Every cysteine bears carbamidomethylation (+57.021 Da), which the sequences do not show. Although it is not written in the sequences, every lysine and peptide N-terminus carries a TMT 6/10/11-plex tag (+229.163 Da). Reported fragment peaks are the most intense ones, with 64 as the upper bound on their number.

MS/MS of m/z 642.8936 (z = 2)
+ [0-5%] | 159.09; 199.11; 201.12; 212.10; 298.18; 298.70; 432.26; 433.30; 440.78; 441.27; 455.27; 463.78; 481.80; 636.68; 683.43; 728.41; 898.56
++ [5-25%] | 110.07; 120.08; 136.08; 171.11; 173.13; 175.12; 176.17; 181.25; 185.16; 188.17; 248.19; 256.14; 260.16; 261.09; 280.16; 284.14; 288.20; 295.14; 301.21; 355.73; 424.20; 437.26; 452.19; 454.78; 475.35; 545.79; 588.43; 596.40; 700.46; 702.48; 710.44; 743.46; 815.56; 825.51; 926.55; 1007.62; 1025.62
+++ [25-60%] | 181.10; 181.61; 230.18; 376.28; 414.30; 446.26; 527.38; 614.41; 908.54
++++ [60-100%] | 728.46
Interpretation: ALISNPTVIGA
Probability: 99%
Modified residues: only the fixed ones
Precursor error: +5.8 ppm
Matched intensity: 40%
Bond coverage: 8 of 10
Protein's organism: Escherichia coli
Cleavage: one end was not made by the enzyme
Residues whose order the peaks leave open: I9-A11
Annotation: 260.16 = y3+ | 301.21 = b1+ | 414.30 = b2+ | 527.38 = b3+ | 614.41 = b4+ | 728.46 = b5+ | 825.51 = b6+ | 926.55 = b7+ | 1025.62 = b8+ | 596.40 = b4-H2O+ | 710.44 = b5-H2O+ | 908.54 = b7-H2O+ | 1007.62 = b8-H2O+ | 700.46 = a5+ | 898.56 = a7+

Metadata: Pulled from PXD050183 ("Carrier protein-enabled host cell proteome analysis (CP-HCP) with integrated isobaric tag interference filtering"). The sample analysed here came from Escherichia coli. The study tests how a high-abundance recombinant protein (BSA) interferes with quantification of E. coli host cell proteins in TMT-multiplexed carrier-proteome experiments. It compares MS2 and MS3 (SPS with real-time search) acquisition methods and introduces an interference detection channel to flag co-isolation and co-fragmentation. Sample details: strain: DH5-alpha; material: cell lysate digest; medium: LB broth. Proteins were digested with trypsin. How were the spectra acquired? On Orbitrap Fusion, using HCD.